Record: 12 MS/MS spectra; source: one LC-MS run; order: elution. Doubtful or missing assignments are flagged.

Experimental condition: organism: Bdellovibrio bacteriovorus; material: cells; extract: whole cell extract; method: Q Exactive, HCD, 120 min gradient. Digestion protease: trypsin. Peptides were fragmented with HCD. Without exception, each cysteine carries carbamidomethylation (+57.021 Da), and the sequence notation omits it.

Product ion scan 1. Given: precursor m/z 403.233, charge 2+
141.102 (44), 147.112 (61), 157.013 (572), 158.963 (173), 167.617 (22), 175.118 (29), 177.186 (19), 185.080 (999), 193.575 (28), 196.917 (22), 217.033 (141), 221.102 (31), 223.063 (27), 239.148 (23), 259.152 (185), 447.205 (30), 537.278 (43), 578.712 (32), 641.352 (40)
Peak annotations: nothing assigned
Hits: unidentified

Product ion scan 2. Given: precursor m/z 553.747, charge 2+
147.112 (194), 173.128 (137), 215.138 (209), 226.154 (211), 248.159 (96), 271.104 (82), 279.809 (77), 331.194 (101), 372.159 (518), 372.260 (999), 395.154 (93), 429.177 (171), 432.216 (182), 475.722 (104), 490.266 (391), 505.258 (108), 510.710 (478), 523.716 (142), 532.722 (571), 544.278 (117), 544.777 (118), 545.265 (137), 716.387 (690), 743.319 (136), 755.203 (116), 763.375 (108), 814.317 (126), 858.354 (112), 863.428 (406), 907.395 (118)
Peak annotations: nothing assigned
Hits: unidentified

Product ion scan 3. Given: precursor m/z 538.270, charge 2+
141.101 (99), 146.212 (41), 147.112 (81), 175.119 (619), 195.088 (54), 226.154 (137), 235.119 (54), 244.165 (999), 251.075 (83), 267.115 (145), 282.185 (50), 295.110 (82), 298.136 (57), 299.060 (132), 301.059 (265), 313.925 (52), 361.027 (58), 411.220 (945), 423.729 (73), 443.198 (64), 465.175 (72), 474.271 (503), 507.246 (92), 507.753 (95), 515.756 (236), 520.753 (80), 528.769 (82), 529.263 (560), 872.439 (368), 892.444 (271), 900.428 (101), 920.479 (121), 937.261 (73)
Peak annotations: nothing assigned
Hits: no peptide assigned

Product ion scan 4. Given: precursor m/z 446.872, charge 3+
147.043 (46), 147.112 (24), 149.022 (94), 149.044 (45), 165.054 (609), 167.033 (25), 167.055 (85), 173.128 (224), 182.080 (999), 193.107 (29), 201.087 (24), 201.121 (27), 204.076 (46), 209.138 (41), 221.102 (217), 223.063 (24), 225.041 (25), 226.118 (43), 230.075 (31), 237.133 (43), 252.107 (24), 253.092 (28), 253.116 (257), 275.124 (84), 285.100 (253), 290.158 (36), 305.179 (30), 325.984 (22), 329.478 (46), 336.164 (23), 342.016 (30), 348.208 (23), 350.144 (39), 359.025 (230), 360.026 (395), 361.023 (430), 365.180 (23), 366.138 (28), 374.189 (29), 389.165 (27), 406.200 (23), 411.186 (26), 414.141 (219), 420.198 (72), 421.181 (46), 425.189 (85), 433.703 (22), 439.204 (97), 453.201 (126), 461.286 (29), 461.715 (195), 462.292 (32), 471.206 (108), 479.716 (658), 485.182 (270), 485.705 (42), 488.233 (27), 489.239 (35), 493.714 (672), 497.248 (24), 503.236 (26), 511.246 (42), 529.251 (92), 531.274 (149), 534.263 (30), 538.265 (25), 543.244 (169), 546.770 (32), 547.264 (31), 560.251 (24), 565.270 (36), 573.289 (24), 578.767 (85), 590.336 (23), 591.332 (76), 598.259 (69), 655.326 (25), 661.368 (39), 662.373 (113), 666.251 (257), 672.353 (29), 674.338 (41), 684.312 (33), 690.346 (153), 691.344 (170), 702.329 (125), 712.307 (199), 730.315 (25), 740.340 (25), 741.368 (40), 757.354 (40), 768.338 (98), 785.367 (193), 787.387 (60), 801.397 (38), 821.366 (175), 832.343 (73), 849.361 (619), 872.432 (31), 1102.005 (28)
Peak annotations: 182.080 [y1 +Y]; 253.116 [y2 +A]; 489.239 [y4 +HV]; 740.340 [y6 +NH]; 285.100 [b2 +M[Oxidation]H]; 414.141 [b3 +E]; 485.182 [b4 +A]; 598.259 [b5 +L]; 712.307 [b6 +N]; 849.361 [b7 +H]; 425.189 [b7++]; 493.714 [b8++ +H]; 543.244 [b9++ +V]; 578.767 [b10++ +A]; 221.102 [b2-CH4SO]; 350.144 [b3-CH4SO]; 421.181 [b4-CH4SO]; 534.263 [b5-CH4SO]; 785.367 [b7-CH4SO]; 832.343 [b7-NH3]; 684.312 [a6]; 821.366 [a7]; 374.189 [internal HHV]; 389.165 [internal NHH]; 488.233 [internal NHHV]
Hits:
1. M[Oxidation]HEALNHHVAY at M+1 - medium, 75%
2. other - very low, 25%

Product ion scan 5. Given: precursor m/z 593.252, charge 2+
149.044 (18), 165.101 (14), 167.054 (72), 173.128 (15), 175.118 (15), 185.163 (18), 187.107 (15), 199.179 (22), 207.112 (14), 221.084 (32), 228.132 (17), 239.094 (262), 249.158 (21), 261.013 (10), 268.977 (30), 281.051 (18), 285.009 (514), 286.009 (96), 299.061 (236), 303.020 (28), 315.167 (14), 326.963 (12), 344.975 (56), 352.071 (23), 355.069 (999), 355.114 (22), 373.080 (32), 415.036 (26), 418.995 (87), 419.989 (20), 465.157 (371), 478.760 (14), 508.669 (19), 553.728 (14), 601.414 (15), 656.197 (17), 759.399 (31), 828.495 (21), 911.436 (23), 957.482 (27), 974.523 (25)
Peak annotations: nothing assigned
Hits: unidentified

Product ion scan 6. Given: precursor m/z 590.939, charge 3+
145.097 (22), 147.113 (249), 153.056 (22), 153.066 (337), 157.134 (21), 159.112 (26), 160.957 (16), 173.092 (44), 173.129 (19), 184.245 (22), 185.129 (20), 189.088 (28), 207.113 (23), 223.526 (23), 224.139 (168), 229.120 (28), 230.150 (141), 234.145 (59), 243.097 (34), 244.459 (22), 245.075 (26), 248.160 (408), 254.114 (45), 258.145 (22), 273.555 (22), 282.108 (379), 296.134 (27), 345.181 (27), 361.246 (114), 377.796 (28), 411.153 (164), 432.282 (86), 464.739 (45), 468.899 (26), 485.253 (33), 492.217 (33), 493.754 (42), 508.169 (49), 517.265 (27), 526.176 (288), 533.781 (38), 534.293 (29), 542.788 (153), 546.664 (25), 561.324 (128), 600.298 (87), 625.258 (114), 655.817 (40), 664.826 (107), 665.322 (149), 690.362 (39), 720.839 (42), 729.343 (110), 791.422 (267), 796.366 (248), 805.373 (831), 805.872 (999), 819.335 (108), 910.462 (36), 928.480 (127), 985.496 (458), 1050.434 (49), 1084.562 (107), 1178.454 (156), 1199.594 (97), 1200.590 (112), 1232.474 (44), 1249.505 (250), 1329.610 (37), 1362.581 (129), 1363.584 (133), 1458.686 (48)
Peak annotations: nothing assigned
Hits: unassigned

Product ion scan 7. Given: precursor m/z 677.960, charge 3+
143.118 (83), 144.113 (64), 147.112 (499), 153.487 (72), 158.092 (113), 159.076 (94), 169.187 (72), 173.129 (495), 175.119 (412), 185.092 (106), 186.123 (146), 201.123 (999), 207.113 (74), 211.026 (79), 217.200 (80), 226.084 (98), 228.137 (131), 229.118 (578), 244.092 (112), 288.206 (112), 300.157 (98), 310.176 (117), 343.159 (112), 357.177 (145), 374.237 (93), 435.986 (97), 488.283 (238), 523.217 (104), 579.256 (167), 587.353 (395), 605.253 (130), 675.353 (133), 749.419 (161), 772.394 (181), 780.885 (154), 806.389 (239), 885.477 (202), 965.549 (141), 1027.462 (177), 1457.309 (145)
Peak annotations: nothing assigned
Hits: unidentified

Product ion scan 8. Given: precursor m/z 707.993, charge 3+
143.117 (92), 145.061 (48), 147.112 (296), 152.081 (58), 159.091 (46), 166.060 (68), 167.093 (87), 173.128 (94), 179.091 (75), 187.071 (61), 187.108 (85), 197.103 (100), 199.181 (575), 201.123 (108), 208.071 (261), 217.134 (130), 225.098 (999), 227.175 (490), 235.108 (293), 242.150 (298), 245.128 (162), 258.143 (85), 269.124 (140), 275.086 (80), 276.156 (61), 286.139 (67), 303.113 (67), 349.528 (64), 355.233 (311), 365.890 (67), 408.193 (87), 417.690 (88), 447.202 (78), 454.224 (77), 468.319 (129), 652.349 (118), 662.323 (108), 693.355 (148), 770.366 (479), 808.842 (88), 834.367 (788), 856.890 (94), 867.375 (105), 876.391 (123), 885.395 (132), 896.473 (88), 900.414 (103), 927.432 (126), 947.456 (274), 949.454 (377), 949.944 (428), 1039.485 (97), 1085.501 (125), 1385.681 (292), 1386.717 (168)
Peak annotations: nothing assigned
Hits: not identified

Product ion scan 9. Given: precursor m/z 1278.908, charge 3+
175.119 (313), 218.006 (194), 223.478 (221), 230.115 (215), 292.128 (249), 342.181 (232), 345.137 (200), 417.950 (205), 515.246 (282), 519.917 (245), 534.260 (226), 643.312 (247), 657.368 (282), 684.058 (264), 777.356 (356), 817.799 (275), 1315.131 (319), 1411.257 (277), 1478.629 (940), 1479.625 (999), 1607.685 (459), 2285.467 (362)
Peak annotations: nothing assigned
Hits: none found

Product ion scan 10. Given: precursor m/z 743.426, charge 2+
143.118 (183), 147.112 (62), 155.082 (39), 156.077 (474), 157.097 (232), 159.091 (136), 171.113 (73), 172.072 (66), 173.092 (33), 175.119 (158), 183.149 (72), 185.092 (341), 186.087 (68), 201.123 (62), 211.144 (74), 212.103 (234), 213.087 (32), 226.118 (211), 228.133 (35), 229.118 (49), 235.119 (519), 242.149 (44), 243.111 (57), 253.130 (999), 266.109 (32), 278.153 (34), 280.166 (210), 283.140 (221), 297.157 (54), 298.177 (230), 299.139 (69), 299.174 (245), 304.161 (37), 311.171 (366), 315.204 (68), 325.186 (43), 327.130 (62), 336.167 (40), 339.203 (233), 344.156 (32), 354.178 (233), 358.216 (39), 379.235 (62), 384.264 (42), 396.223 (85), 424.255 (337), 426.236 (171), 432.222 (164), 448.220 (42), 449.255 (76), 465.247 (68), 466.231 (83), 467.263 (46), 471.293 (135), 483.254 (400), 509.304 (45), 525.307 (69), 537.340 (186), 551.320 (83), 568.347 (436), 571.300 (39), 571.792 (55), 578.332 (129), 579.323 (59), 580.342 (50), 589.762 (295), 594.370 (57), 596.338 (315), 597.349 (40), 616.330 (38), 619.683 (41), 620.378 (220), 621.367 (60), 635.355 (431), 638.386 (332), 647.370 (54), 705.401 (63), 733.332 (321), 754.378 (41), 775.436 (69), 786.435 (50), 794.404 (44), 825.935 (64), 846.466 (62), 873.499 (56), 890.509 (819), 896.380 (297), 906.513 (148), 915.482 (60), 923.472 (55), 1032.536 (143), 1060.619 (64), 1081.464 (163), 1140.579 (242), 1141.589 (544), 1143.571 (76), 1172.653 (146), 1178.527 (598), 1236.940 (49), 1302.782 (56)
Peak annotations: nothing assigned
Hits: unknown

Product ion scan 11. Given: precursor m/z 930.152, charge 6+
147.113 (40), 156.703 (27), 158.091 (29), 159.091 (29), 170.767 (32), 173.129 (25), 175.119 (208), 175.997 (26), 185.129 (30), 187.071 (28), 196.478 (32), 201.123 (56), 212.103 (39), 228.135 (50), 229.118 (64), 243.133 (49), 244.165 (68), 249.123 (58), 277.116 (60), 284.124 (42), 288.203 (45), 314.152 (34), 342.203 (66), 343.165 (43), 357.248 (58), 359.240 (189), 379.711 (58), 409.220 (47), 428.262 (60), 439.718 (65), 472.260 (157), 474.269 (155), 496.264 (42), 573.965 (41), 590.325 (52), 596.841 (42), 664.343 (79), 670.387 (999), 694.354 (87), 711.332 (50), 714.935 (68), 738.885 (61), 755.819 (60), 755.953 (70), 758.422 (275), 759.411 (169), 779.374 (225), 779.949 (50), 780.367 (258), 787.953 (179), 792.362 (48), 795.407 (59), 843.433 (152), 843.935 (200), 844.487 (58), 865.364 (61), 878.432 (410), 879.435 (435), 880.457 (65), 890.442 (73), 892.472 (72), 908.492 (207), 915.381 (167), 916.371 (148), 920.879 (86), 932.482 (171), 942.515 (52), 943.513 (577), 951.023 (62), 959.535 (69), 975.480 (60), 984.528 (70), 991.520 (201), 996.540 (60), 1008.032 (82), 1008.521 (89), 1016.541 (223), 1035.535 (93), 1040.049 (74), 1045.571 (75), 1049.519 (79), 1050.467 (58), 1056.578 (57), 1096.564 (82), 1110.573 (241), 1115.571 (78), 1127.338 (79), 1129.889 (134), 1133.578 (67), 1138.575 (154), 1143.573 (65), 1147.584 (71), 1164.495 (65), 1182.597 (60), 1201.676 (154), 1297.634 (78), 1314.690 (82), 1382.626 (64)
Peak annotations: nothing assigned
Hits: no reliable match

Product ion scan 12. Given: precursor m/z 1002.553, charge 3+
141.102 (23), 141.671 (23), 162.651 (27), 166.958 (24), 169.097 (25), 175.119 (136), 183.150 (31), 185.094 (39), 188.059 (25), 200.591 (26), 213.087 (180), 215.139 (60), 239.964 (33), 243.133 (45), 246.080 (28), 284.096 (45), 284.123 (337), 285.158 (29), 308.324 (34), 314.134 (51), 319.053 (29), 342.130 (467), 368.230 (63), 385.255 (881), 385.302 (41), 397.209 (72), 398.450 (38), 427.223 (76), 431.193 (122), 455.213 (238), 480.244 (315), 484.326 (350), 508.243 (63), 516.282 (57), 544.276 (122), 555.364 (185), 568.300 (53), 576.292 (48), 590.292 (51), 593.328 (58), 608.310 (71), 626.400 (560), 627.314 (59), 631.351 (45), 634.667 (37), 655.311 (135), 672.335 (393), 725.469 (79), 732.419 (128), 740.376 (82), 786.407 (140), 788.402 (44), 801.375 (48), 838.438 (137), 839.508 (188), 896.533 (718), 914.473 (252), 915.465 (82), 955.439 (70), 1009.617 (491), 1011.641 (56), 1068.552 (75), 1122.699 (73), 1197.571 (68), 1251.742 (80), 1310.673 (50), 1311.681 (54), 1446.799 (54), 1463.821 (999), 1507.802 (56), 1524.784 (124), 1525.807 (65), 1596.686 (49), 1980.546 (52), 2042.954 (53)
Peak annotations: nothing assigned
Hits: unassigned